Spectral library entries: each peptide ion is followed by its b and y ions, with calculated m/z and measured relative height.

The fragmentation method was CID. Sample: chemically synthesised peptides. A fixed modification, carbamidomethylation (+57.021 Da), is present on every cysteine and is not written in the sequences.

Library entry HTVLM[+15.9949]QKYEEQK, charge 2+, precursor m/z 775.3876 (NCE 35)
239.114 | 17% <b2> / 275.171 | 17% <y2> / 338.182 | 8% <b3> / 412.711 | 17% <y6++> / 451.266 | 17% <b4> / 533.257 | 33% <y4> / 550.258 | 17% <y8++> / 598.302 | 25% <b5> /
638.306 | 42% <b10++> / 656.334 | 33% <y10++> / 696.320 | 58% <y5> / 702.335 | 100% <b11++> / 706.858 | 100% <y11++> / 726.360 | 92% <b6> / 824.415 | 33% <y6> / 854.455 | 33% <b7> /
952.473 | 17% <y7> / 1017.519 | 17% <b8> / 1099.509 | 25% <y8> / 1146.561 | 42% <b9> / 1212.593 | 58% <y9> / 1275.604 | 83% <b10> / 1311.661 | 50% <y10> / 1412.709 | 8% <y11>

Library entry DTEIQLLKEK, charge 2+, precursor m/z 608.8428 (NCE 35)
217.082 | 5% <b2> / 276.155 | 13% <y2> / 346.124 | 25% <b3> / 404.250 | 28% <y3> / 436.284 | 12% <y7++> / 459.209 | 11% <b4> / 500.806 | 21% <y8++> / 517.334 | 28% <y4> /
551.329 | 100% <y9++> / 587.267 | 9% <b5> / 630.419 | 36% <y5> / 700.351 | 18% <b6> / 758.477 | 60% <y6> / 813.435 | 16% <b7> / 871.561 | 48% <y7> / 1000.604 | 18% <y8> /
1070.573 | 17% <b9>

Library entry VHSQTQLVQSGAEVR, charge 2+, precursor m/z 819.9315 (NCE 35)
237.135 | 12% <b2> / 274.187 | 9% <y2> / 324.167 | 6% <b3> / 403.230 | 5% <y3> / 452.225 | 3% <b4> / 474.267 | 3% <y4> / 531.289 | 16% <y5> / 553.273 | 6% <b5> /
618.321 | 36% <y6> / 681.331 | 15% <b6> / 701.868 | 4% <y13++> / 746.379 | 60% <y7> / 770.397 | 42% <y14++> / 794.416 | 26% <b7> / 845.448 | 45% <y8> / 893.484 | 43% <b8> /
958.532 | 31% <y9> / 1021.543 | 25% <b9> / 1086.590 | 26% <y10> / 1108.575 | 10% <b10> / 1165.596 | 3% <b11> / 1187.638 | 29% <y11> / 1236.633 | 6% <b12> / 1315.696 | 38% <y12> /
1365.676 | 14% <b13> / 1402.729 | 100% <y13> / 1464.744 | 10% <b14>

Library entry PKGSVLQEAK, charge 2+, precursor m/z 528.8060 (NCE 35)
218.150 | 13% <y2> / 226.155 | 24% <b2> / 283.176 | 5% <b3> / 347.193 | 3% <y3> / 370.208 | 30% <b4> / 387.721 | 55% <y7++> / 420.235 | 1% <b8++> / 455.753 | 3% <b9++> /
469.277 | 11% <b5> / 475.251 | 8% <y4> / 480.280 | 41% <y9++> / 582.361 | 5% <b6> / 588.335 | 12% <y5> / 687.404 | 5% <y6> / 710.420 | 5% <b7> / 774.436 | 7% <y7> /
831.457 | 100% <y8> / 839.462 | 25% <b8> / 910.499 | 11% <b9> / 959.552 | 4% <y9>

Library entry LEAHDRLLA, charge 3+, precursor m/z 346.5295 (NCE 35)
203.139 | 2% <y2> / 226.119 | 6% <b4++> / 243.134 | 18% <b2> / 283.632 | 2% <b5++> / 316.223 | 1% <y3> / 361.683 | 3% <b6++> / 362.709 | 7% <y6++> / 398.227 | 88% <y7++> /
418.225 | 19% <b7++> / 462.749 | 100% <y8++> / 472.324 | 2% <y4> / 474.767 | 49% <b8++> / 587.351 | 6% <y5>

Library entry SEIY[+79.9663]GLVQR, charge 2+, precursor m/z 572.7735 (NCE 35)
175.119 | 5% <y1> / 217.082 | 17% <b2> / 303.178 | 20% <y2> / 330.166 | 9% <b3> / 402.246 | 25% <y3> / 464.736 | 100% <y7++> / 515.330 | 5% <y4> / 529.258 | 7% <y8++> /
630.217 | 3% <b5> / 743.301 | 11% <b6> / 815.381 | 47% <y6> / 842.370 | 12% <b7> / 928.465 | 25% <y7> / 970.428 | 11% <b8>

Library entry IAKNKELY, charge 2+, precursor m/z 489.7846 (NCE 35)
182.081 | 23% <y1> / 185.128 | 8% <b2> / 214.137 | 2% <b4++> / 295.165 | 11% <y2> / 313.223 | 16% <b3> / 333.676 | 9% <y5++> / 342.706 | 6% <b6++> / 397.724 | 47% <y6++> /
399.248 | 100% <b7++> / 424.208 | 30% <y3> / 427.266 | 4% <b4> / 433.243 | 63% <y7++> / 552.303 | 3% <y4> / 555.361 | 4% <b5> / 666.346 | 44% <y5> / 684.404 | 26% <b6> /
794.441 | 27% <y6> / 797.488 | 38% <b7> / 865.478 | 13% <y7>

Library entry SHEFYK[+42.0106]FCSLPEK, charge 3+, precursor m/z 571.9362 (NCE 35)
225.098 | 1% <b2> / 251.108 | 1% <b4++> / 276.155 | 4% <y2> / 332.640 | 1% <b5++> / 354.141 | 1% <b3> / 367.181 | 26% <y6++> / 373.208 | 86% <y3> / 417.693 | 100% <b6++> /
440.715 | 44% <y7++> / 486.292 | 15% <y4> / 491.227 | 91% <b7++> / 501.209 | 4% <b4> / 525.768 | 23% <y8++> / 607.300 | 4% <y9++> / 614.758 | 24% <b9++> / 664.273 | 10% <b5> /
671.300 | 57% <b10++> / 680.834 | 23% <y10++> / 719.827 | 4% <b11++> / 733.355 | 66% <y6> / 745.355 | 9% <y11++> / 784.348 | 29% <b12++> / 813.885 | 1% <y12++> / 834.378 | 30% <b6> /
880.423 | 68% <y7> / 981.446 | 10% <b7> / 1341.593 | 1% <b10>

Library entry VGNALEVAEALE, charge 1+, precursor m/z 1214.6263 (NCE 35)
584.304 | 4% <b6> / 631.330 | 1% <y6> / 683.372 | 5% <b7> / 754.409 | 7% <b8> / 760.372 | 1% <y7> / 883.452 | 17% <b9> / 954.489 | 71% <b10> / 1067.573 | 100% <b11> /
1115.558 | 1% <y11>

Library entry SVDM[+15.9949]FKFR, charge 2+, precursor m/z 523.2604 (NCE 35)
175.119 | 7% <y1> / 187.108 | 12% <b2> / 299.179 | 1% <y4++> / 302.135 | 11% <b3> / 322.187 | 37% <y2> / 372.697 | 47% <y5++> / 430.210 | 100% <y6++> / 449.170 | 6% <b4> /
450.282 | 23% <y3> / 479.744 | 11% <y7++> / 596.238 | 7% <b5> / 597.351 | 30% <y4> / 724.333 | 3% <b6> / 744.386 | 15% <y5> / 859.413 | 62% <y6> / 871.402 | 10% <b7>

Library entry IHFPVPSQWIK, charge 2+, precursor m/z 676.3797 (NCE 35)
251.150 | 32% <b2> / 398.219 | 65% <b3> / 446.276 | 1% <y3> / 546.785 | 2% <b9++> / 551.308 | 5% <y9++> / 594.340 | 7% <b5> / 603.327 | 2% <b10++> / 619.838 | 12% <y10++> /
758.420 | 13% <y6> / 857.488 | 1% <y7> / 954.541 | 100% <y8> / 1092.562 | 2% <b9> / 1101.609 | 70% <y9> / 1205.647 | 3% <b10>

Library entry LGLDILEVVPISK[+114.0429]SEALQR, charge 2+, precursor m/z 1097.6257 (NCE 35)
399.224 | 2% <b4> / 487.299 | 2% <y4> / 512.308 | 3% <b5> / 621.844 | 1% <y10++> / 625.392 | 2% <b6> / 703.373 | 4% <y6> / 754.435 | 2% <b7> / 841.975 | 1% <y14++> /
853.503 | 10% <b8> / 854.480 | 2% <b15++> / 945.511 | 3% <y7> / 952.571 | 10% <b9> / 1032.543 | 8% <y8> / 1041.084 | 4% <y18++> / 1145.627 | 2% <y9> / 1162.708 | 1% <b11> /
1242.680 | 100% <y10> / 1341.749 | 29% <y11> / 1440.817 | 10% <y12> / 1491.878 | 1% <b13> / 1569.859 | 9% <y13> / 1682.944 | 4% <y14> / 1707.953 | 1% <b15>

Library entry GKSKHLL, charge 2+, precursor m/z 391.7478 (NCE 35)
132.102 | 3% <y1> / 186.124 | 23% <b2> / 245.186 | 15% <y2> / 273.156 | 3% <b3> / 299.190 | 1% <y5++> / 326.200 | 93% <b6++> / 363.237 | 5% <y6++> / 382.245 | 100% <y3> /
401.251 | 11% <b4> / 510.340 | 6% <y4> / 538.310 | 7% <b5> / 597.372 | 52% <y5> / 651.394 | 8% <b6>